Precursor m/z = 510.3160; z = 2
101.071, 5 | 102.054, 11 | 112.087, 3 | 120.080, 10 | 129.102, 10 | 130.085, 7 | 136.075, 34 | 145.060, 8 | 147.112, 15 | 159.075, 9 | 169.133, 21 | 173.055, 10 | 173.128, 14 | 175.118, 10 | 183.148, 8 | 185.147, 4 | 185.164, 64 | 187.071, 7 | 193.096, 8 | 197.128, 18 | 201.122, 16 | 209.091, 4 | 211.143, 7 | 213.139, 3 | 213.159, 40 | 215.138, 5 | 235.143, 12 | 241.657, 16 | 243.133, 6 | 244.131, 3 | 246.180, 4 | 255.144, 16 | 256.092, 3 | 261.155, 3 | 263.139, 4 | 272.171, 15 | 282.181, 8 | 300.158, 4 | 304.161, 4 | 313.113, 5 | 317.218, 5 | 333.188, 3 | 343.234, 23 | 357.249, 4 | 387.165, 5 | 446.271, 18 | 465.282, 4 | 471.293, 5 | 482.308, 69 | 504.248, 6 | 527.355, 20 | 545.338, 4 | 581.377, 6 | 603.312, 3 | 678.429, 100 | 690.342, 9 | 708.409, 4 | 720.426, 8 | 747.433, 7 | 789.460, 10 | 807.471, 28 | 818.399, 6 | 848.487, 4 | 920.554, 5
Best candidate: VLEPVPLPR
How sure: 0.99
Close rivals: -
Modifications: none
Calculated mass: 1018.6175 Da
Matched intensity: 57%
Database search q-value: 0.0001
Source protein: Coiled-coil domain-containing protein 88B (CCDC88B, A6NC98)
Species: Homo sapiens
Measured neutral mass: 1018.617 Da
Stretches of unproven order: P6-L7
Peak annotations:
imm(E): 102.054
imm(R-NH3): 112.087
internal PV-CO: 169.133
y1: 175.118
internal PL-CO: 183.148
a2: 185.164
internal PV: 197.128
internal PL: 211.143
b2: 213.159
internal LE-CO: 215.138
y4^2: 241.657
internal LE: 243.133
y2-NH3: 255.144
y2: 272.171
y4-NH3: 465.282
y4: 482.308
y5: 581.377
y6: 678.429
y7-H2O: 789.460
y7: 807.471
y8: 920.554

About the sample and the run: Taxonomy: Homo sapiens. Experimental condition: strain: OSU-CLL; material: cells; treatment: alkyne-tagged analog 19; time: 2 h; extract: click-chemistry biotin azide streptavidin pull-down, tryptic digest. The peptides come from proteins digested with trypsin. MS instrument: Orbitrap Fusion Lumos | fragmentation: HCD.